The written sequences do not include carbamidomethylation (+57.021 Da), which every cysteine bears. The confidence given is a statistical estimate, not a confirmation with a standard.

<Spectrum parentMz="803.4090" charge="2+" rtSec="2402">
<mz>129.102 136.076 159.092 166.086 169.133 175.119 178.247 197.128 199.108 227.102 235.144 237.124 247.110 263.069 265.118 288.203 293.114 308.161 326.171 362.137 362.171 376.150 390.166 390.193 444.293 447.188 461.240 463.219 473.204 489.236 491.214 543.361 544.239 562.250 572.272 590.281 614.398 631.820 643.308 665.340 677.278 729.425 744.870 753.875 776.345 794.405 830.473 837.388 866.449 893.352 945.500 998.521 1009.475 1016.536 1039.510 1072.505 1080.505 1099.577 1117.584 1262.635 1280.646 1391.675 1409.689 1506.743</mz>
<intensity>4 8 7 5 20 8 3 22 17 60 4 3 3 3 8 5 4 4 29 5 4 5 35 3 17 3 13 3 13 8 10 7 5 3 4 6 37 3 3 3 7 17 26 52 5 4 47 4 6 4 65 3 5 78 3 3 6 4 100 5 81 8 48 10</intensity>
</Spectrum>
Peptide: VPEYTADTDAVGVLR
Chance of being right: 0.99
Next best: none found
Mods: none
Elemental formula: C70H112N18O25
Monoisotopic mass: 1604.8046 Da
Error: -0.7 ppm
Precursor neutral mass: 1604.803 Da
Order not fixed by the main ion series: G12-V13
Fragment annotation: 175.119 -> y1 | 288.203 -> y2 | 444.293 -> y4 | 543.361 -> y5 | 614.398 -> y6 | 729.425 -> y7 | 830.473 -> y8 | 945.500 -> y9 | 1016.536 -> y10 | 1117.584 -> y11 | 1280.646 -> y12 | 1409.689 -> y13 | 1506.743 -> y14 | 753.875 -> y14(2+) | 197.128 -> b2 | 326.171 -> b3 | 489.236 -> b4 | 590.281 -> b5 | 776.345 -> b7 | 998.521 -> y10-18 | 1099.577 -> y11-18 | 1262.635 -> y12-18 | 631.820 -> y12-18(2+) | 1391.675 -> y13-18 | 744.870 -> y14-18(2+) | 308.161 -> b3-18 | 572.272 -> b5-18 | 643.308 -> b6-18 | 169.133 -> a2 | 461.240 -> a4 | 794.405 -> parent-18(2+) | 199.108 -> internal PE-28 | 227.102 -> internal PE | 237.124 -> internal YT-28 | 247.110 -> internal YT-18 | 265.118 -> internal YT | 293.114 -> internal EY | 390.166 -> internal PEY | 491.214 -> internal PEYT | 562.250 -> internal PEYTA | 677.278 -> internal PEYTAD | 136.076 -> imm. Y

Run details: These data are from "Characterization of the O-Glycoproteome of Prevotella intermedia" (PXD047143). Sample from Prevotella intermedia ATCC 25611 = DSM 20706. Sample details: strain: ATCC 25611. The peptides result from digestion with trypsin. Acquired on Orbitrap Fusion Lumos.